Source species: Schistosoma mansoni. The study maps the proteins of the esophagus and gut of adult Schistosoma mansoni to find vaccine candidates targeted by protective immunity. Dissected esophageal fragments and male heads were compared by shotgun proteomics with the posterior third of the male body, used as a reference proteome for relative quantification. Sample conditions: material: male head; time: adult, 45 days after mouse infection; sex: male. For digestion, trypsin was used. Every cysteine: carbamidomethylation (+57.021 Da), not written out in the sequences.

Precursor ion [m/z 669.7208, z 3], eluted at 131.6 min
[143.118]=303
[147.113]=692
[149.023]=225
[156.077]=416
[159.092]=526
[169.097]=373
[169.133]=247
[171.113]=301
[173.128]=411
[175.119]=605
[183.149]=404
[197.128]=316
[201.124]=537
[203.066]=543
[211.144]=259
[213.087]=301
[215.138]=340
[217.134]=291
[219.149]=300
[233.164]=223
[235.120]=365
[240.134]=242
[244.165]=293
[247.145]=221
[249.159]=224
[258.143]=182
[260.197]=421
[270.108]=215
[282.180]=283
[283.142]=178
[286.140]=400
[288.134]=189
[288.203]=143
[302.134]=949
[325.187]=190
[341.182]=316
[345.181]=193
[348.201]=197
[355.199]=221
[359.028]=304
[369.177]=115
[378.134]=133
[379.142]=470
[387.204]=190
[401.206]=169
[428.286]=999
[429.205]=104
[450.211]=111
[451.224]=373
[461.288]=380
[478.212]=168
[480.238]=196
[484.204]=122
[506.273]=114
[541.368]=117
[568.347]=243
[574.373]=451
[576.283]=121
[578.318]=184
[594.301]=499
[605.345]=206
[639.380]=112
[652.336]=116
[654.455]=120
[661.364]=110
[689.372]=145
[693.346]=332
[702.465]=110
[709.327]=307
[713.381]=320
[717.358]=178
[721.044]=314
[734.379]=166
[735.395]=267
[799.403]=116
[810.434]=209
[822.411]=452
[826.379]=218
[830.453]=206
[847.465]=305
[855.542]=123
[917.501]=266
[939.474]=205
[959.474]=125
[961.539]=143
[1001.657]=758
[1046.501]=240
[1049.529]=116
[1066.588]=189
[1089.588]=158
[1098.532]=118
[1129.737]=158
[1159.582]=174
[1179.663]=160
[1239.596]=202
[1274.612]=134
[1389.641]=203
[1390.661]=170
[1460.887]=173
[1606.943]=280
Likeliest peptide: SDVVFACVKPHILLPALK
Confidence in the match: 0.99
Close rivals: none found
Mods: only the fixed ones
Chemical formula: C94H155N23O23S
Precursor mass error: +0.9 ppm
Intensity explained: 27%
Backbone bonds with an ion: 10 of 17
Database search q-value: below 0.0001
Annotated peaks:
ion	m/z
y4	428.286
b3	302.134
y9	1001.657
y1	147.113
b2	203.066
FAC internal	379.142
PHILL internal	574.373
y2	260.197
PHIL internal	461.288
LPA internal	282.180
y14	1606.943
b15-NH3^2	830.453
PHI internal	348.201
b4	401.206
VFAC internal	478.212
y10	1129.737
y6	654.455
y5	541.368